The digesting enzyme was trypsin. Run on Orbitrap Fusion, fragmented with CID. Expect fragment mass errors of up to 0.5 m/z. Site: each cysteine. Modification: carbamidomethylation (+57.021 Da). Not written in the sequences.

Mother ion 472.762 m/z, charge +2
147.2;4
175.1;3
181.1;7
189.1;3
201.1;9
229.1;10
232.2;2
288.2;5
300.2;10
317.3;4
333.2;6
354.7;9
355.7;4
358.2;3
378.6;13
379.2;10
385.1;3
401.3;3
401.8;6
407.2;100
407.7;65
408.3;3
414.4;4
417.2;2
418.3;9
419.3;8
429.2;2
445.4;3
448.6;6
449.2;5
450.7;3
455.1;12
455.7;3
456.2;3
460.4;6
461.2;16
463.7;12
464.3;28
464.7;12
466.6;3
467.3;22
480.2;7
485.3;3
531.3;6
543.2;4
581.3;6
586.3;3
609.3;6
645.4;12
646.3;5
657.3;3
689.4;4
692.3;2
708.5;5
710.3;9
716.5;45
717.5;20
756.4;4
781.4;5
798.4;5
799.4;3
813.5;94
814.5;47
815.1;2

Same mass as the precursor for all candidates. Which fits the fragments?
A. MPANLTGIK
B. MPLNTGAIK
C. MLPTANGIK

Candidate A: MPANLTGIK. Matching the b and y ions to the spectrum gives 12 for A, 7 for B and 5 for C.

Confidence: 99%
Fragment ions: y1 at 147.2, a2 at 201.1, b2 at 229.1, b3 at 300.2, y3 at 317.3, y4-NH3 at 401.3, y8++ at 407.2, y4 at 418.3, prec-H2O++ at 463.7, y5 at 531.3, y6 at 645.4, y6 13C at 646.3, y7 at 716.5, y7 13C at 717.5, b8-NH3 at 781.4, b8 at 798.4, b8 13C at 799.4, y8 at 813.5, y8 13C at 814.5